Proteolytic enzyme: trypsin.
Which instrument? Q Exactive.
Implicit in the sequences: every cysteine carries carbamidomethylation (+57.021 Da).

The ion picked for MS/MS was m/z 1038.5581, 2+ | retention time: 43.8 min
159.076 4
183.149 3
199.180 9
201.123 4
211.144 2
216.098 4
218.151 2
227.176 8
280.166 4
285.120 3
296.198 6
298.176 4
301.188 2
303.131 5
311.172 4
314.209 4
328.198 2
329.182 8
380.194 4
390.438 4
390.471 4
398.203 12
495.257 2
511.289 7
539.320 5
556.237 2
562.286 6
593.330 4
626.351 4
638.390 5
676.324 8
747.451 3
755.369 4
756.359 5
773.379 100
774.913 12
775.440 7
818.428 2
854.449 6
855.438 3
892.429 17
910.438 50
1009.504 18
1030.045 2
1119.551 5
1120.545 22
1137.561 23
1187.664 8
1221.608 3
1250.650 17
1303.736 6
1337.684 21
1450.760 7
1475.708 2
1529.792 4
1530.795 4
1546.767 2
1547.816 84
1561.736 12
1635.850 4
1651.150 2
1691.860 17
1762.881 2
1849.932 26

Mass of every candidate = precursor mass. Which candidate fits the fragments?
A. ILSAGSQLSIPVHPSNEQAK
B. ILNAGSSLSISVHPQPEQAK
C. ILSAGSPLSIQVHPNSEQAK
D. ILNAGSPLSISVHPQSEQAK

Candidate C, ILSAGSPLSIQVHPNSEQAK.

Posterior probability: 99%
What each peak is: 159.08 [int SA]; 183.15 [int PL-CO]; 199.18 [a2]; 201.12 [y2-NH3]; 211.14 [int PL]; 216.10 [int SAG]; 218.15 [y2]; 227.18 [b2]; 280.17 [int SPL-H2O]; 296.20 [b3-H2O]; 298.18 [int SPL]; 303.13 [int SAGS]; 314.21 [b3]; 328.20 [y3-H2O]; 329.18 [y3-NH3]; 511.29 [b6-H2O]; 539.32 [int PLSIQ]; 556.24 [int PNSEQ]; 562.29 [y5]; 626.35 [b7]; 638.39 [int PLSIQV]; 676.32 [y6]; 755.37 [y7-H2O]; 756.36 [y7-NH3]; 773.38 [y7]; 892.43 [y8-H2O]; 910.44 [y8]; 1009.50 [y9]; 1030.05 [precursor-NH3^2+]; 1119.55 [y10-H2O]; 1120.55 [y10-NH3]; 1137.56 [y10]; 1250.65 [y11]; 1303.74 [b13]; 1337.68 [y12]; 1450.76 [y13]; 1529.79 [y14-H2O]; 1530.80 [y14-NH3]; 1547.82 [y14]; 1691.86 [y16]; 1849.93 [y18]